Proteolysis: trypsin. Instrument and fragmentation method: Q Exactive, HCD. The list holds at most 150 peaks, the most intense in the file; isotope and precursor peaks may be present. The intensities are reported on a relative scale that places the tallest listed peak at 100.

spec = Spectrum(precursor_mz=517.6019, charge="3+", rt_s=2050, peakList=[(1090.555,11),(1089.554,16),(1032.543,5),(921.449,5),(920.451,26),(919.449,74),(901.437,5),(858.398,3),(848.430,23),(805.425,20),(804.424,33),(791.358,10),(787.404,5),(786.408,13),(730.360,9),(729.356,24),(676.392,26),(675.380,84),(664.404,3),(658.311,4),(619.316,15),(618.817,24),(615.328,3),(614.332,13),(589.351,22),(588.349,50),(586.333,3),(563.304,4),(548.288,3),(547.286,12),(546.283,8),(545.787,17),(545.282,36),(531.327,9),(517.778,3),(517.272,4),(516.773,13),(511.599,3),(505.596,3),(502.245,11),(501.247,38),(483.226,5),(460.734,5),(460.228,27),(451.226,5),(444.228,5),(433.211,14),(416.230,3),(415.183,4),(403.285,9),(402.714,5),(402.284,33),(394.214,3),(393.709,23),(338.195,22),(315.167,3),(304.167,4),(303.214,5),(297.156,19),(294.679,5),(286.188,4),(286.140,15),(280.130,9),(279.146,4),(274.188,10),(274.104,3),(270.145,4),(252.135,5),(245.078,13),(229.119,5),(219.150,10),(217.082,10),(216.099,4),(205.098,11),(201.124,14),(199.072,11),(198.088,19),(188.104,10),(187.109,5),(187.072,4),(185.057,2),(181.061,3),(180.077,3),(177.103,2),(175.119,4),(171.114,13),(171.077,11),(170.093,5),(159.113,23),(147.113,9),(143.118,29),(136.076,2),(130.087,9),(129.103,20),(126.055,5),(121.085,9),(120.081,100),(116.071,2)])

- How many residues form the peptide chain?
  14 residues in total.

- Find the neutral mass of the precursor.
  1549.784 Da [(m/z − 1.00728) × 3].

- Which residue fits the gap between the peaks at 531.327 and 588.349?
  A residue mass of 57.021, that of glycine (G), matches the observed gap of 57.022.

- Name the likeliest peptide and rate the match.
  QSVFGLDESGEVRK - high

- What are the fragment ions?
  imm. F (120.081) | imm. F M+1 (121.085) | y1-H2O+ (129.103) | y1-NH3+ (130.087) | internal GL-CO (143.118) | y1+ (147.113) | internal SV-CO (159.113) | internal GL (171.114) | internal FG-CO (177.103) | internal GE (187.072) | internal SV (187.109) | a2+ (188.104) | b2-H2O+ (198.088) | b2-NH3+ (199.072) | internal LD-CO (201.124) | internal FG (205.098) | b2+ (216.099) | internal ES (217.082) | internal LD (229.119) | internal DE (245.078) | internal ESG (274.104) | internal GLD (286.140) | y2-NH3+ (286.188) | y5++ (294.679) | b3-H2O+ (297.156) | y2+ (303.214) | internal VFG (304.167) | b3+ (315.167) | y6++ (338.195) | y7-H2O++ (393.709) | y7-H2O++ M+1 (394.214) | y3+ (402.284) | y7++ (402.714) | y3+ M+1 (403.285) | internal GLDE (415.183) | internal FGLD (433.211) | b4-H2O+ (444.228) | y8-H2O++ (451.226) | y8++ (460.228) | y8++ M+1 (460.734) | b5-H2O+ (501.247) | precursor-H2O+++ (511.599) | y4+ (531.327) | y10++ (545.282) | y10++ M+1 (545.787) | y5+ (588.349) | y5+ M+1 (589.351) | b6-H2O+ (614.332) | y11++ (618.817) | y11++ M+1 (619.316) | y6+ (675.380) | b7-H2O+ (729.356) | b7-H2O+ M+1 (730.360) | y7-H2O+ (786.408) | y7+ (804.424) | y7+ M+1 (805.425) | b8-H2O+ (858.398) | y8-H2O+ (901.437) | y8+ (919.449) | y8+ M+1 (920.451) | y8+ M+2 (921.449) | y9+ (1032.543) | y10+ (1089.554) | y10+ M+1 (1090.555)

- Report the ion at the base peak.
  m/z 120.081 represents imm. F, namely the immonium ion of phenylalanine.

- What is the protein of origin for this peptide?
  Major vault protein alpha (mvpA, P34118), residues 585 to 598.

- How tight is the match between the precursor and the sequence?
  We calculate m/z 517.5985, so the error is +6.6 ppm.